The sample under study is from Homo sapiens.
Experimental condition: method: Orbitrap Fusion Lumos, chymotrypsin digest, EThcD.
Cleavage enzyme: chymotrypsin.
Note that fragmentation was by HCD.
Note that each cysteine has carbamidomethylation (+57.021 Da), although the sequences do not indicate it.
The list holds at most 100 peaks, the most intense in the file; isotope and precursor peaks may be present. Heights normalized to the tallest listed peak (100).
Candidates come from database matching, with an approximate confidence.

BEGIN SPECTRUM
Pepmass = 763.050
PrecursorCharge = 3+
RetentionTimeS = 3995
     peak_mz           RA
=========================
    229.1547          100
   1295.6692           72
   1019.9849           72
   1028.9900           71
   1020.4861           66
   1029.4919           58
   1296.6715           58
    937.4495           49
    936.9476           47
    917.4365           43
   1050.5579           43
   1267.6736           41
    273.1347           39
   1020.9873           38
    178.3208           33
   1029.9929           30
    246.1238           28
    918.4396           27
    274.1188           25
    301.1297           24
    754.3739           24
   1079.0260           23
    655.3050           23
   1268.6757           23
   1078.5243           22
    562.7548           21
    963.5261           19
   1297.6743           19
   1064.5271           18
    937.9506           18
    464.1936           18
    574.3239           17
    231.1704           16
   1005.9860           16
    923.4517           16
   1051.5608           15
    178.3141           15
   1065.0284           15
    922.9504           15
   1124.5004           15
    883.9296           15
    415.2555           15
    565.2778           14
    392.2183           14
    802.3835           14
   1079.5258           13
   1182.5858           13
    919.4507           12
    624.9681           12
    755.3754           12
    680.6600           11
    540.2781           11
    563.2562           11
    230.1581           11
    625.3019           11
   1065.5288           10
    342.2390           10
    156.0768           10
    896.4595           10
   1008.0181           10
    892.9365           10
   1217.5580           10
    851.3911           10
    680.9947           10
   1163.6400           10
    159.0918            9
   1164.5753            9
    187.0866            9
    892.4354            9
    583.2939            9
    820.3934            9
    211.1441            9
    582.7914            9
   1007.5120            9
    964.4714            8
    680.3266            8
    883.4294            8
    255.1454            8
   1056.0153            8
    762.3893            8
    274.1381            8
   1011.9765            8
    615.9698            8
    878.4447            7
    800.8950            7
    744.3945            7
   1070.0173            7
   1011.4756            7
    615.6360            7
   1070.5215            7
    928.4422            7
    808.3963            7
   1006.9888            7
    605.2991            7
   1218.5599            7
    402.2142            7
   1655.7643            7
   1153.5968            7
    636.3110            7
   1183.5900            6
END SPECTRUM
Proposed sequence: SWKYKN[+0.9840]NSDISSTRGFPSVL
Confidence: 0.90
Next best: SWKYKNN[+0.9840]SDISSTRGFPSVL (confidence 0.10)
Positional isomers that this scan does not fully resolve.
Calculated monoisotopic mass: 2286.1281 Da
Matched intensity: 42%
Bonds covered: 10 of 19
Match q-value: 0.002
Protein: Immunoglobulin heavy constant mu (IGHM, P01871)
Organism: Homo sapiens
Annotation under the best match:
- 159.0918: imm(W)
- 231.1704: y2
- 246.1238: a2
- 274.1188: b2
- 402.2142: b3
- 415.2555: y4
- 562.7548: b9++
- 563.2562: b9++ isotope
- 565.2778: b4
- 808.3963: b6
- 928.4422: b16-NH3++
- 936.9476: b16++
- 937.4495: b16++ isotope
- 937.9506: b16++ 2nd isotope
- 963.5261: y9
- 1007.5120: y18++
- 1008.0181: y18++ isotope
- 1019.9849: b18-H2O++
- 1020.4861: b18-H2O++ isotope
- 1020.9873: b18-H2O++ 2nd isotope
- 1028.9900: b18++
- 1029.4919: b18++ isotope
- 1029.9929: b18++ 2nd isotope
- 1050.5579: y10
- 1051.5608: y10 isotope
- 1078.5243: b19++
- 1079.0260: b19++ isotope
- 1079.5258: b19++ 2nd isotope
- 1124.5004: b9
- 1163.6400: y11